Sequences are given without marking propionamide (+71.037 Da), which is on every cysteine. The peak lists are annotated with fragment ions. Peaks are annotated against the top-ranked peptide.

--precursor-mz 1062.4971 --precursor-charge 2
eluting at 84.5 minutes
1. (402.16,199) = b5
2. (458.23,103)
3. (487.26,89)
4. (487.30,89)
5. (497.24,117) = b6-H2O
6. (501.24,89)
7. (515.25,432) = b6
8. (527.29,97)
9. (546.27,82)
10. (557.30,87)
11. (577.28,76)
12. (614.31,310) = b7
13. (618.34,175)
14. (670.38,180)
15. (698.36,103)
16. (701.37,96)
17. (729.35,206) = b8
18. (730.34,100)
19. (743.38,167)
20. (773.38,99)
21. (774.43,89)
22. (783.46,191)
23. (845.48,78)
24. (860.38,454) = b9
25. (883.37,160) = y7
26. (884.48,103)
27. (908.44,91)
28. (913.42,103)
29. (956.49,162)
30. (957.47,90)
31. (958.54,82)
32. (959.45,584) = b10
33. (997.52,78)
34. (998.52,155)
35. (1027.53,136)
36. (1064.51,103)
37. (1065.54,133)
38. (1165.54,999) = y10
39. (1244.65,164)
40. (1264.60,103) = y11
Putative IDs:
1. SGDAAIVDMVPGKPMCVESF [90%]
Mods: only the fixed ones
Calculated mass: 2122.9737 Da
Matched intensity: 51%
Cleavages seen: 7 of 19
Precursor neutral mass: 2122.980 Da

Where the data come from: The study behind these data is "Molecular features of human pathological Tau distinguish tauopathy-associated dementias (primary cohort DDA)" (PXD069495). Species of origin: Homo sapiens. Recorded for this sample: material: cerebral cortex; clinical group: Alzheimer disease; extract: sarkosyl-insoluble fraction. Protein digestion was performed with trypsin. The measurements were made on timsTOF Pro.